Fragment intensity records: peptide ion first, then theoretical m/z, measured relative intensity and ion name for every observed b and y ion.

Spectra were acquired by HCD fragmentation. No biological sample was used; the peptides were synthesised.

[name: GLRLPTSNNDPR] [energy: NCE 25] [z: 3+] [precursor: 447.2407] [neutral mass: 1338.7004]
# m/z | intensità | assegnazione
136.59 | 0.01 | y2++
171.11 | 0.02 | b2
175.12 | 0.03 | y1
220.65 | 0.01 | b4++
251.12 | 0.01 | y4++
269.18 | 0.10 | b5++
272.17 | 1.00 | y2
308.15 | 0.02 | y5++
319.70 | 0.09 | b6++
327.21 | 0.07 | b3
351.66 | 0.01 | y6++
363.22 | 0.02 | b7++
387.20 | 0.04 | y3
420.24 | 0.02 | b8++
440.30 | 0.18 | b4
450.71 | 0.01 | y8++
477.26 | 0.02 | b9++
501.24 | 0.11 | y4
507.25 | 0.01 | y9++
534.78 | 0.03 | b10++
537.35 | 0.01 | b5
585.30 | 0.03 | y10++
615.28 | 0.12 | y5
638.40 | 0.13 | b6
641.85 | 0.01 | y11++
702.32 | 0.13 | y6
725.43 | 0.07 | b7
803.36 | 0.02 | y7
839.47 | 0.04 | b8
953.52 | 0.01 | b9

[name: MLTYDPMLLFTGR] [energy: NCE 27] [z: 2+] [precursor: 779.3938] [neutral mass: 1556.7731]
# m/z | intensità | assegnazione
175.12 | 0.01 | y1
232.14 | 0.03 | y2
245.13 | 0.28 | b2
333.19 | 0.05 | y3
346.18 | 0.19 | b3
467.76 | 0.09 | y8++
480.26 | 0.13 | y4
509.24 | 0.01 | b4
525.28 | 0.03 | y9++
593.34 | 0.13 | y5
606.81 | 0.01 | y10++
624.27 | 0.09 | b5
657.33 | 0.02 | y11++
706.42 | 0.07 | y6
713.87 | 0.01 | y12++
721.32 | 0.01 | b6
837.47 | 0.04 | y7
852.36 | 0.01 | b7
934.52 | 1.00 | y8
965.45 | 0.02 | b8
1049.54 | 0.41 | y9
1078.53 | 0.01 | b9
1212.61 | 0.27 | y10
1225.60 | 0.01 | b10
1313.66 | 0.38 | y11
1426.74 | 0.02 | y12

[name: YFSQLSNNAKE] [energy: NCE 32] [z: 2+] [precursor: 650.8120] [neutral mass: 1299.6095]
# m/z | intensità | assegnazione
148.06 | 0.06 | y1
276.16 | 0.23 | y2
311.14 | 0.43 | b2
347.19 | 0.09 | y3
398.17 | 0.08 | b3
461.24 | 0.11 | y4
495.75 | 0.01 | y9++
526.23 | 0.04 | b4
569.28 | 0.01 | y10++
575.28 | 0.14 | y5
639.31 | 0.03 | b5
662.31 | 0.61 | y6
775.39 | 0.46 | y7
903.45 | 0.14 | y8
954.43 | 0.01 | b8
990.49 | 1.00 | y9
1025.47 | 0.02 | b9
1137.55 | 0.13 | y10

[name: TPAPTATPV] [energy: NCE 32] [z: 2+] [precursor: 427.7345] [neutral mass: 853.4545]
# m/z | intensità | assegnazione
118.09 | 0.08 | y1
199.11 | 0.16 | b2
215.14 | 1.00 | y2
270.14 | 0.17 | b3
316.19 | 0.03 | y3
367.20 | 0.05 | b4
468.25 | 0.05 | b5
539.28 | 0.07 | b6
585.32 | 0.01 | y6
737.38 | 0.01 | b8

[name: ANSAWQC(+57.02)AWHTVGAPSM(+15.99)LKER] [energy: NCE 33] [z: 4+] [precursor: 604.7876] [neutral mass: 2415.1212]
# m/z | intensità | assegnazione
175.12 | 0.26 | y1
186.09 | 0.83 | b2
273.12 | 0.46 | b3
304.16 | 0.10 | y2
344.16 | 0.07 | b4
346.69 | 0.04 | y5++
390.21 | 0.03 | y6++
432.26 | 0.18 | y3
438.73 | 1.00 | y7++
447.90 | 0.12 | y12+++
474.25 | 0.09 | y8++
502.76 | 0.23 | y9++
509.93 | 0.05 | y13+++
530.24 | 0.05 | b5
533.61 | 0.09 | y14+++
545.34 | 0.17 | y4
552.30 | 0.12 | y10++
586.95 | 0.24 | y15+++
602.82 | 0.18 | y11++
629.64 | 0.17 | y16+++
671.35 | 0.28 | y12++
691.66 | 0.23 | y17+++
744.35 | 0.06 | y19+++
764.39 | 0.14 | y13++
779.41 | 0.18 | y6
799.91 | 0.17 | y14++
876.46 | 0.53 | y7
879.92 | 0.41 | y15++
943.95 | 0.25 | y16++
947.50 | 0.06 | y8
1004.52 | 0.40 | y9
1036.99 | 0.08 | y17++
1103.59 | 0.11 | y10
1204.64 | 0.12 | y11

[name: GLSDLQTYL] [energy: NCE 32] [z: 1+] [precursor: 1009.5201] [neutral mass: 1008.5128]
# m/z | intensità | assegnazione
132.10 | 0.04 | y1
171.11 | 0.51 | b2
258.14 | 0.19 | b3
295.17 | 0.20 | y2
373.17 | 1.00 | b4
396.21 | 0.03 | y3
486.26 | 0.48 | b5
524.27 | 0.09 | y4
614.31 | 0.09 | b6
715.36 | 0.08 | b7

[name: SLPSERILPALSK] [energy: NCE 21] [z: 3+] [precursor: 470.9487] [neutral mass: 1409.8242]
# m/z | intensità | assegnazione
147.11 | 0.01 | y1
201.12 | 0.10 | b2
234.14 | 0.01 | y2
258.16 | 0.01 | y5++
347.23 | 0.01 | y3
513.82 | 0.01 | y9++
515.32 | 0.02 | y5
532.81 | 0.01 | b10++
557.33 | 0.02 | y10++
605.86 | 1.00 | y11++
1064.61 | 0.01 | b10

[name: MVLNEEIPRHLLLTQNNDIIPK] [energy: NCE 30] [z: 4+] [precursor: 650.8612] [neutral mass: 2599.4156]
# m/z | intensità | assegnazione
147.11 | 0.12 | y1
231.12 | 0.37 | b2
244.17 | 1.00 | y2
344.20 | 0.03 | b3
357.25 | 0.12 | y3
470.33 | 0.08 | y4
471.26 | 0.04 | y8++
521.78 | 0.04 | y9++
541.79 | 0.02 | b9++
553.98 | 0.02 | b14+++
578.32 | 0.02 | y10++
585.36 | 0.06 | y5
587.29 | 0.02 | b5
610.32 | 0.11 | b10++
634.86 | 0.02 | y11++
666.86 | 0.14 | b11++
699.40 | 0.08 | y6
716.33 | 0.03 | b6
723.40 | 0.15 | b12++
779.94 | 0.10 | b13++
790.78 | 0.05 | y20+++
813.45 | 0.19 | y7
823.80 | 0.03 | y21+++
830.47 | 0.03 | b14++
886.51 | 0.08 | y15++
894.50 | 0.06 | b15++
941.51 | 0.08 | y8
951.52 | 0.13 | b16++
1007.58 | 0.08 | y17++
1008.54 | 0.07 | b17++
1042.55 | 0.09 | y9
1066.05 | 0.06 | b18++
1122.59 | 0.03 | b19++
1155.64 | 0.05 | y10

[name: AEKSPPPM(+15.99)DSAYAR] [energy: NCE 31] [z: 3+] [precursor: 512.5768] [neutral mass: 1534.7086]
# m/z | intensità | assegnazione
175.12 | 0.12 | y1
201.09 | 0.22 | b2
246.16 | 0.05 | y2
257.14 | 0.12 | b5++
305.66 | 0.63 | b6++
329.18 | 0.05 | b3
354.19 | 0.29 | b7++
409.22 | 0.24 | y3
416.21 | 0.16 | b4
427.71 | 0.06 | b8++
463.71 | 0.29 | y8++
480.26 | 0.45 | y4
512.23 | 0.46 | y9++
513.27 | 0.58 | b5
560.76 | 0.56 | y10++
567.29 | 0.52 | y5
604.27 | 0.06 | y11++
610.32 | 0.17 | b6
668.32 | 0.18 | y12++
682.32 | 1.00 | y6
732.84 | 0.03 | y13++
829.35 | 0.26 | y7
854.41 | 0.02 | b8
926.40 | 0.30 | y8
1023.46 | 0.08 | y9
1120.51 | 0.02 | y10

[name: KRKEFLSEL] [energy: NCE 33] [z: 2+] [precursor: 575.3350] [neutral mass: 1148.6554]
# m/z | intensità | assegnazione
132.10 | 0.14 | y1
261.14 | 0.04 | y2
285.20 | 0.04 | b2
345.21 | 0.04 | b5++
348.18 | 0.09 | y3
401.75 | 0.33 | b6++
413.30 | 0.04 | b3
445.27 | 0.41 | b7++
461.26 | 0.01 | y4
509.79 | 1.00 | b8++
511.29 | 0.01 | y8++
542.34 | 0.12 | b4
608.33 | 0.01 | y5
689.41 | 0.21 | b5
802.49 | 0.56 | b6
865.47 | 0.02 | y7
889.53 | 0.15 | b7
1018.57 | 0.18 | b8
1021.57 | 0.02 | y8